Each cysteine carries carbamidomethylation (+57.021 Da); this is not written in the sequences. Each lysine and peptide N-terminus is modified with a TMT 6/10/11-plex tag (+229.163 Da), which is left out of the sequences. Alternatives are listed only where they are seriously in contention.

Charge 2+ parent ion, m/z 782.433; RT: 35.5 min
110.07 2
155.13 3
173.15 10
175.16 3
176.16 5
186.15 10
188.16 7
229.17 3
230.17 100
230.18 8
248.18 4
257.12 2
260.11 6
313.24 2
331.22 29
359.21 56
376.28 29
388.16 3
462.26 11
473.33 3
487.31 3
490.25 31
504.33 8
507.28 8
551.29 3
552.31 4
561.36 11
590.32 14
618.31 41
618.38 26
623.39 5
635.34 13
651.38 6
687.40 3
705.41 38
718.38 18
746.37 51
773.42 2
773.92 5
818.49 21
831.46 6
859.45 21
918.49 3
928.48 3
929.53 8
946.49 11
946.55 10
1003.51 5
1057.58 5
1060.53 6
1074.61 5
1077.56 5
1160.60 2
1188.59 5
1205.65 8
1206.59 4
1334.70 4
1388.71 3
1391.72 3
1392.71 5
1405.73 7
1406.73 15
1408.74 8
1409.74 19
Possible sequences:
1) EMQQLSGGQK (0.99)
Matched intensity: 78%
Cleavages seen: 9 of 9
Protein match: Structural maintenance of chromosomes protein 3 (SMC3, Q9UQE7)
Location: 1111-1120
Protein's organism: Homo sapiens
Observed mass: 1562.851 Da
Residues the ladder does not order: none
Peaks accounted for: 230.17 cleaved tag | 257.12 int. QQ | 260.11 int. MQ | 331.22 a1 | 359.21 b1 | 376.28 y1 | 388.16 int. MQQ | 462.26 a2 | 487.31 y2-NH3 | 490.25 b2 | 504.33 y2 | 561.36 y3 | 590.32 a3 | 618.31 b3 | 618.38 y4 | 687.40 y5-H2O | 705.41 y5 | 718.38 a4 | 746.37 b4 | 773.42 precursor-H2O++ | 773.92 precursor-NH3++ | 818.49 y6 | 831.46 a5 | 859.45 b5 | 918.49 a6 | 928.48 b6-H2O | 929.53 y7-NH3 | 946.49 b6 | 946.55 y7 | 1003.51 b7 | 1057.58 y8-NH3 | 1060.53 b8 | 1074.61 y8 | 1160.60 a9 | 1188.59 b9 | 1205.65 y9

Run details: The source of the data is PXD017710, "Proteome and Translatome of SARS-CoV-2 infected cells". Organism: Homo sapiens. Conditions of this sample: run type: fraction series; material: cells; fraction: 4. The protein sample was treated with trypsin for digestion. Instrument used: Q Exactive HF. Fragmentation used: HCD.